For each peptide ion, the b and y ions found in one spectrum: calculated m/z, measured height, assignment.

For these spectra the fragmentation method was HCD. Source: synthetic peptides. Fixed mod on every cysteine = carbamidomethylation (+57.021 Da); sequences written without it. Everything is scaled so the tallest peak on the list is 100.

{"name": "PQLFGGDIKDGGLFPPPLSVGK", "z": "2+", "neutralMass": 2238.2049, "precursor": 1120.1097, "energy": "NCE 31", "peaks": [[147.113, 4, "y(1)"], [204.134, 6, "y(2)"], [226.119, 22, "b(2)"], [303.203, 3, "y(3)"], [339.203, 20, "b(3)"], [390.235, 11, "y(4)"], [486.271, 4, "b(4)"], [543.293, 2, "b(5)"], [600.372, 8, "y(6)"], [697.424, 25, "y(7)"], [715.341, 20, "b(7)"], [794.477, 100, "y(8)"], [828.425, 5, "b(8)"], [877.478, 3, "y(18)^2+"], [925.496, 3, "b(18)^2+"], [941.545, 11, "y(9)"], [951.012, 4, "y(19)^2+"], [956.520, 5, "b(9)"], [969.012, 3, "b(19)^2+"], [1007.554, 14, "y(20)^2+"], [1071.547, 11, "b(10)"], [1128.568, 4, "b(11)"], [1168.672, 8, "y(12)"], [1185.590, 3, "b(12)"], [1283.699, 9, "y(13)"], [1298.674, 9, "b(13)"], [1411.794, 7, "y(14)"], [1445.742, 52, "b(14)"], [1524.878, 4, "y(15)"], [1542.795, 8, "b(15)"], [1639.905, 5, "y(16)"], [1753.948, 8, "y(18)"], [1901.017, 4, "y(19)"]]}

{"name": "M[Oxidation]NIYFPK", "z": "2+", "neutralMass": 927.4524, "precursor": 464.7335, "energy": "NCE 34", "peaks": [[147.113, 25, "y(1)"], [244.166, 100, "y(2)"], [262.086, 22, "b(2)"], [375.170, 17, "b(3)"], [391.234, 29, "y(3)"], [538.233, 2, "b(4)"], [554.297, 27, "y(4)"], [667.381, 10, "y(5)"], [781.424, 7, "y(6)"]]}

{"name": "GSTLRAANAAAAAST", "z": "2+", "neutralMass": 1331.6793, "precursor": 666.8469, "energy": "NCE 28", "peaks": [[120.066, 4, "y(1)"], [207.098, 22, "y(2)"], [278.135, 6, "y(3)"], [349.172, 5, "y(4)"], [420.209, 4, "y(5)"], [421.728, 13, "b(9)^2+"], [457.246, 51, "b(10)^2+"], [491.246, 2, "y(6)"], [492.765, 100, "b(11)^2+"], [515.294, 5, "b(5)"], [528.283, 66, "b(12)^2+"], [563.802, 15, "b(13)^2+"], [586.331, 4, "b(6)"], [607.318, 12, "b(14)^2+"], [657.368, 8, "b(7)"], [771.411, 6, "b(8)"], [842.448, 12, "b(9)"], [913.485, 25, "b(10)"], [974.501, 1, "y(11)"], [984.522, 33, "b(11)"], [1055.559, 32, "b(12)"], [1126.596, 23, "b(13)"]]}

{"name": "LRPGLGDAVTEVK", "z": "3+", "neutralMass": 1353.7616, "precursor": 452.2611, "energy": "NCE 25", "peaks": [[147.113, 6, "y(1)"], [238.639, 2, "y(4)^2+"], [246.181, 19, "y(2)"], [269.179, 5, "b(5)^2+"], [270.192, 24, "b(2)"], [288.174, 7, "y(5)^2+"], [297.690, 12, "b(6)^2+"], [323.692, 3, "y(6)^2+"], [355.203, 14, "b(7)^2+"], [375.224, 6, "y(3)"], [381.206, 2, "y(7)^2+"], [390.722, 28, "b(8)^2+"], [424.267, 13, "b(4)"], [440.256, 7, "b(9)^2+"], [476.271, 100, "y(4)"], [490.780, 2, "b(10)^2+"], [537.351, 24, "b(5)"], [543.295, 15, "y(11)^2+"], [575.340, 54, "y(5)"], [594.372, 17, "b(6)"], [621.346, 3, "y(12)^2+"], [646.377, 27, "y(6)"], [709.399, 42, "b(7)"], [761.404, 10, "y(7)"], [780.436, 38, "b(8)"], [818.425, 13, "y(8)"], [879.505, 3, "b(9)"]]}